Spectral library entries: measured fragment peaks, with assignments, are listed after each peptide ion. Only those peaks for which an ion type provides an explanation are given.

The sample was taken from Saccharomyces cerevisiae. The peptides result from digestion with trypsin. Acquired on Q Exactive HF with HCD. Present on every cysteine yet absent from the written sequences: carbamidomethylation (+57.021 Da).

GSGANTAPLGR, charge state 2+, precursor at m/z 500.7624
(856.466 8) "y9"
(799.441 8) "y8"
(728.406 46) "y7"
(711.377 15) "y7-NH3"
(710.397 9) "y7-H2O"
(614.362 39) "y6"
(596.352 5) "y6-H2O"
(541.236 2) "b7-H2O"
(513.314 48) "y5"
(470.198 3) "b6-H2O"
(442.277 100) "y4"
(425.247 14) "y4-NH3"
(424.266 5) "y4-H2O"
(370.133 4) "b5-NH3"
(356.196 4) "y7-NH3^2"
(355.702 4) "y7-H2O^2"
(345.225 3) "y3"
(328.197 3) "y3-NH3"
(298.680 2) "y6-H2O^2"
(287.134 4) "int(ANT)"
(273.120 7) "b4"
(269.124 5) "int(ANT-H2O)"
(255.109 4) "b4-H2O"
(245.125 18) "a4"
(243.109 5) "int(GAN)"
(232.140 12) "y2"
(216.098 14) "int(NT)"
(215.115 6) "y2-NH3"
(211.144 5) "int(PL)"
(202.083 21) "b3"
(198.087 5) "int(NT-H2O)"
(188.103 3) "int(NT-CO)"
(186.089 3) "int(AN)"
(184.072 46) "b3-H2O"
(183.150 3) "int(PL-CO)"
(175.119 20) "y1"
(169.098 3) "int(AP)"
(158.092 4) "y1-NH3"
(145.060 14) "b2"
(141.102 2) "int(AP-CO)"
(129.113 2) "imm R"
(129.066 13) "int(GA)"
(127.050 12) "b2-H2O"
(117.066 10) "a2"
(112.087 5) "imm R-NH3"
(101.071 9) "int(GA-CO)"
(87.056 9) "imm N"
(86.097 9) "imm L/I"
(74.060 3) "imm T"
(70.066 10) "imm P"
How sure: 99%

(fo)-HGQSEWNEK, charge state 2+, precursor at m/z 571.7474
(977.433 14) "y8"
(576.278 18) "y4"
(549.205 14) "b5-H2O"
(420.162 12) "b4-H2O"
(390.199 17) "y3"
(351.142 22) "b3"
(333.130 18) "b3-H2O"
(276.157 20) "y2"
(258.144 52) "y2-H2O"
(223.084 30) "b2"
(205.074 14) "b2-H2O"
(195.089 21) "a2"
(166.062 51) "b1"
(159.093 28) "imm W"
(147.113 52) "y1"
(138.066 14) "a1"
(130.087 38) "y1-NH3"
(129.103 65) "y1-H2O"
(110.072 100) "imm H"
(87.056 17) "imm N"
(84.082 79) "imm K-NH3"
(84.045 17) "imm E-H2O"
How sure: 90%